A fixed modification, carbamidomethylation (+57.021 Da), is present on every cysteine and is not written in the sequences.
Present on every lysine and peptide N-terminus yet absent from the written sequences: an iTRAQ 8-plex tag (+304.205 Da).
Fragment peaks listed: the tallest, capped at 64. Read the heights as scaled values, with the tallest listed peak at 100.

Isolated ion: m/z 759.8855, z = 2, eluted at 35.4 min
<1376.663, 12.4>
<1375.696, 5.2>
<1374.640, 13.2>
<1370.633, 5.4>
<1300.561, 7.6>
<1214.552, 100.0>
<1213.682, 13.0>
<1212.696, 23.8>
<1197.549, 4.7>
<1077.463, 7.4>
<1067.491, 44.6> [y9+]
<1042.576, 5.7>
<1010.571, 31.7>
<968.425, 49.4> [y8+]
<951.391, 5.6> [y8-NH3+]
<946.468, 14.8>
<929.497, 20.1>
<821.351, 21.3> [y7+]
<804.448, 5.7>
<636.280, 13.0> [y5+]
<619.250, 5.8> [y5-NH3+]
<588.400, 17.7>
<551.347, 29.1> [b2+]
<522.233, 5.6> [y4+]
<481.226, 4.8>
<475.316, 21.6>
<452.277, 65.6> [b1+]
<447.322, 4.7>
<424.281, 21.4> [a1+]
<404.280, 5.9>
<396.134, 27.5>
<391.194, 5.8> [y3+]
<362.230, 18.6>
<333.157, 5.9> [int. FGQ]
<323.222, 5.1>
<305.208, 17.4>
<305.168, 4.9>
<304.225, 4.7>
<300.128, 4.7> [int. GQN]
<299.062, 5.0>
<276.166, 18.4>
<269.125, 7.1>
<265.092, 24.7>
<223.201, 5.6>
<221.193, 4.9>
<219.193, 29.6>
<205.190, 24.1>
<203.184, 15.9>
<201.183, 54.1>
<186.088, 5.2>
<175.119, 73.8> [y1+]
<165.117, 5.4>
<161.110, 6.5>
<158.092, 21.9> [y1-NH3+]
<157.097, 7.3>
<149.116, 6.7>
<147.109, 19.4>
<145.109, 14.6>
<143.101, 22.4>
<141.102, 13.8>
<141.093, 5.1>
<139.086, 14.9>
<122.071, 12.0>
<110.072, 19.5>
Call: FVFGQNMSER
Assignment confidence: very high
Mods: only the fixed ones | Neutral mass: 1517.756 Da | Order not shown by the fragments: G4-Q5, S8-E9

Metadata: Proteolysis: trypsin. Recorded on Q Exactive.